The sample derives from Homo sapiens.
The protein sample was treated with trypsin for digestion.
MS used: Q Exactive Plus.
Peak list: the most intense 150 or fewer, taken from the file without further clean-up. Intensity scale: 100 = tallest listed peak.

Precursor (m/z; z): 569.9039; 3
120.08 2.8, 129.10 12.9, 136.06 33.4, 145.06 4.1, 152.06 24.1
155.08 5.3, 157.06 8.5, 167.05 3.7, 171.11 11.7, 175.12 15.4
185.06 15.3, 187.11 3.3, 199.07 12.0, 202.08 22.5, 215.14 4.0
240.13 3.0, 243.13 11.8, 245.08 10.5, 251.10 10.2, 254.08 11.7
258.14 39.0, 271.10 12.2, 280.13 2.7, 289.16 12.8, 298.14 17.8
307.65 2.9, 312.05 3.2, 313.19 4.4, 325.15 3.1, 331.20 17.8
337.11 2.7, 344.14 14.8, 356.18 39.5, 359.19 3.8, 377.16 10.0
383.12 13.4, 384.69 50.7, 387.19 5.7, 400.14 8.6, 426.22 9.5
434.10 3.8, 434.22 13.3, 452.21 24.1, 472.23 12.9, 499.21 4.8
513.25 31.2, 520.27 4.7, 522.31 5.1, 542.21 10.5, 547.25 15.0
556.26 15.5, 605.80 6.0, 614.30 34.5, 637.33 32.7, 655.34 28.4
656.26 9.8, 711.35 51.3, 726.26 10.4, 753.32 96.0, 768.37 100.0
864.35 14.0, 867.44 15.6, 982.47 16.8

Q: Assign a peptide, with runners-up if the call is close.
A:
#1 SNS(ph)EVEDVGPTSHNR | 0.98

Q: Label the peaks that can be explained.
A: 768.37 [y7] | 711.35 [y6] | 384.69 [y7++] | 356.18 [y6++] | 614.30 [y5] | 513.25 [y4] | 202.08 [b2] | 982.47 [y9] | 867.44 [y8] | 556.26 [y10++] | 175.12 [y1] | 185.06 [b2-NH3] | 547.25 [y10-H2O++] | 344.14 [internal VED] | 434.22 [y8++] | 289.16 [y2] | 271.10 [b3-H3PO4] | 245.08 [internal ED] | 426.22 [y3] | 400.14 [b4-H3PO4] | 605.80 [y11++] | 155.08 [internal GP] | 499.21 [b5-H3PO4] | 307.65 [y5++]

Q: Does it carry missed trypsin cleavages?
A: The peptide contains none.

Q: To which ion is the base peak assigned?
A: The ion at m/z 768.37 is y7, corresponding to the last 7 residues (GPTSHNR), charge 1+.

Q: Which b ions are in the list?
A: b2.